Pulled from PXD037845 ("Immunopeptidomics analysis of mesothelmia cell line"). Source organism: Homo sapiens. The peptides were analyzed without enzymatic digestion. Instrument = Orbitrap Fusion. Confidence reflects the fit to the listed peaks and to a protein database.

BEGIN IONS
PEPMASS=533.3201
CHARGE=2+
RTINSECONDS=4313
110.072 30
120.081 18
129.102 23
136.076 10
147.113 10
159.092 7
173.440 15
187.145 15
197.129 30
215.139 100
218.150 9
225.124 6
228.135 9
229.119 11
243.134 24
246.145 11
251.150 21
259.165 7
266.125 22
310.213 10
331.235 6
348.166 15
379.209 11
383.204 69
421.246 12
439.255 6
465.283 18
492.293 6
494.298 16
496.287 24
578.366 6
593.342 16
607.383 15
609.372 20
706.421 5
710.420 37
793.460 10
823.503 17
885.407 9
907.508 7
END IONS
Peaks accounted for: y2+ +QV (246.145); y3+ +H (383.204); y4+ +I (496.287); y5+ +I (609.372); y6+ +T (710.420); y7+ +I (823.503); b2+ +EI (243.134); y2-H2O+ (228.135); y2-NH3+ (229.119); b2-H2O+ (225.124); b4-H2O+ (439.255); a2+ (215.139); int(IH) (251.150); int(HQ) (266.125); int(IHQ) (379.209); int(TIIH) (465.283); int(IIHQ) (492.293); H immonium (110.072)
Leading candidate: EIITIIHQV - almost certain
Mods: none
Chemical formula: C49H84N12O14
Precursor error: +2.5 ppm
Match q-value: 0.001
Protein: BCLAF1 and THRAP3 family member 3 (BCLAF3, A2AJT9)
Location: 474-482